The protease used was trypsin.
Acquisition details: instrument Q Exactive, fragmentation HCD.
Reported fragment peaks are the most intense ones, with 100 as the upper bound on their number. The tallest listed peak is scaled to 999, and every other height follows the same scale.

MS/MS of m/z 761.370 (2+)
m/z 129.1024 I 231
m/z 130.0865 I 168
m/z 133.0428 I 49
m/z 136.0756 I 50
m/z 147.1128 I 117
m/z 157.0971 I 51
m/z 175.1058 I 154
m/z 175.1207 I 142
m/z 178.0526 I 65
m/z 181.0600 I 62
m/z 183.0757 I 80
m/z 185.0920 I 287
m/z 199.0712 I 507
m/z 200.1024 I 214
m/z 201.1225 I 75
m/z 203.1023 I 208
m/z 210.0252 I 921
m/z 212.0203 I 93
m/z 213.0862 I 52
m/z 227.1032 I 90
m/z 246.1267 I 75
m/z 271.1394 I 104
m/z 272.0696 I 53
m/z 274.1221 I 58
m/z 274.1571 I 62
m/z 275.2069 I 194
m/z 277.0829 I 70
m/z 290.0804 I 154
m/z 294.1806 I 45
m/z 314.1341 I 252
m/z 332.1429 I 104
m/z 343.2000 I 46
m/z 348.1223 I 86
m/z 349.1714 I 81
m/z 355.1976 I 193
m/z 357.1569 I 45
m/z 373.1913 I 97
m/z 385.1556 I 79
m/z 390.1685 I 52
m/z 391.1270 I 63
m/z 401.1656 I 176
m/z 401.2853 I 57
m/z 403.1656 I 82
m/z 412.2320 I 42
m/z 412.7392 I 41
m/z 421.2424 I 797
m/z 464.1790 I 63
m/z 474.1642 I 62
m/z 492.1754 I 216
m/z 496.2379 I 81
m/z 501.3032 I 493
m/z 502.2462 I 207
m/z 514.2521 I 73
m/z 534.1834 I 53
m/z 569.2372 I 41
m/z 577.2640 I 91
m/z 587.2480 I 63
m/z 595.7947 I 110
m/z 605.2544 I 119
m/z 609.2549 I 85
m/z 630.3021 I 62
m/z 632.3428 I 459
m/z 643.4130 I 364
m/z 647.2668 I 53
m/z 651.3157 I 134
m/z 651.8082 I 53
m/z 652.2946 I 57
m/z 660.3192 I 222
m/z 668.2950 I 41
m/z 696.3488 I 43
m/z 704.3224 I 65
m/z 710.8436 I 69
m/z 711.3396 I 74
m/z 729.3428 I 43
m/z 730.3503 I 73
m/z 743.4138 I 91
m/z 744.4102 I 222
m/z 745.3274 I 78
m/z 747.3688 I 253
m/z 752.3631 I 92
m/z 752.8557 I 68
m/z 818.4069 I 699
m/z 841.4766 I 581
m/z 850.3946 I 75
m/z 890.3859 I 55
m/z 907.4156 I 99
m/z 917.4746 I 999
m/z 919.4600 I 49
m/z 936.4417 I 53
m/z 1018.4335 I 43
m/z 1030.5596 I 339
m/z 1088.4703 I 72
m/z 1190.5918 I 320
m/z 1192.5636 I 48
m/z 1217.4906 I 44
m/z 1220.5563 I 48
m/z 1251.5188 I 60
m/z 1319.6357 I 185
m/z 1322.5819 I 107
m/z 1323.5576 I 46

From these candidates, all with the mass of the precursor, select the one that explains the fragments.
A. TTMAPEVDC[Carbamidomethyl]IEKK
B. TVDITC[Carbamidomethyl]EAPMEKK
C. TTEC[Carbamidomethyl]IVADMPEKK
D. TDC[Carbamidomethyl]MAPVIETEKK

Option C. b and y ions that find a matching peak: 7 for A, 6 for B, 19 for C and 3 for D.

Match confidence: 99%
Peak annotations: 147.1128: y1 +K, 275.2069: y2 +K, 501.3032: y4 +PE, 632.3428: y5 +M, 747.3688: y6 +D, 818.4069: y7 +A, 917.4746: y8 +V, 1030.5596: y9 +I, 1190.5918: y10 +C[Carbamidomethyl], 595.7947: y10 2+, 1319.6357: y11 +E, 660.3192: y11 2+, 710.8436: y12 2+ +T, 203.1023: b2 +TT, 332.1429: b3 +E, 492.1754: b4 +C[Carbamidomethyl], 605.2544: b5 +I, 704.3224: b6 +V, 890.3859: b8 +AD, 129.1024: y1-H2O, 130.0865: y1-NH3, 730.3503: y6-NH3, 651.3157: y11-H2O 2+, 651.8082: y11-NH3 2+, 185.0920: b2-H2O, 314.1341: b3-H2O, 474.1642: b4-H2O, 587.2480: b5-H2O, 175.1058: a2, 464.1790: a4, 577.2640: a5, 752.3631: prec-H2O 2+, 752.8557: prec-NH3 2+, 227.1032: int(PE), 246.1267: int(C[Carbamidomethyl]I-CO), 272.0696: int(EC[Carbamidomethyl]-H2O), 274.1221: int(C[Carbamidomethyl]I), 290.0804: int(EC[Carbamidomethyl]), 355.1976: int(PEK), 373.1913: int(C[Carbamidomethyl]IV), 385.1556: int(EC[Carbamidomethyl]I-H2O), 391.1270: int(TEC[Carbamidomethyl]), 403.1656: int(EC[Carbamidomethyl]I), 133.0428: C(cam) immonium, 711.3396: y12 2+ iso1